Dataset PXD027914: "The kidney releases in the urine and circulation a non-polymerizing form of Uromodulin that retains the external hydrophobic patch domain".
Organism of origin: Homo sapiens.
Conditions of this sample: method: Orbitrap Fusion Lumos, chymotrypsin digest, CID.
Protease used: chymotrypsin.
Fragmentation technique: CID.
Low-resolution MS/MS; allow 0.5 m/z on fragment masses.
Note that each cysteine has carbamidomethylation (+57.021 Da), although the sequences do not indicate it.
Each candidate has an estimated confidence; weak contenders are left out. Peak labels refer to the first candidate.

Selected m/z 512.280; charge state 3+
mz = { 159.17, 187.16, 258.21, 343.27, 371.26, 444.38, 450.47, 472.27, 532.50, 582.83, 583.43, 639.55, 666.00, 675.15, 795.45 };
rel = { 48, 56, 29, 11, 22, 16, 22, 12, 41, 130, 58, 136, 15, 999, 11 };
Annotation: y10++ 582.83; y11++ +I 639.55; y12++ +A 675.15; y12+++ 450.47; b2 +SV 187.16; b3 +A 258.21; b4 +I 371.26; a2 159.17
Possible sequences:
#1 SVAITPDHLEPRLS: 90%
Mods: none; Monoisotopic mass: 1533.8151 Da; Intensity explained: 90%; Bond coverage: 3 of 13; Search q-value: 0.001; Species: Homo sapiens; Precursor neutral mass: 1533.818 Da; Peptide ends: one end was not made by the enzyme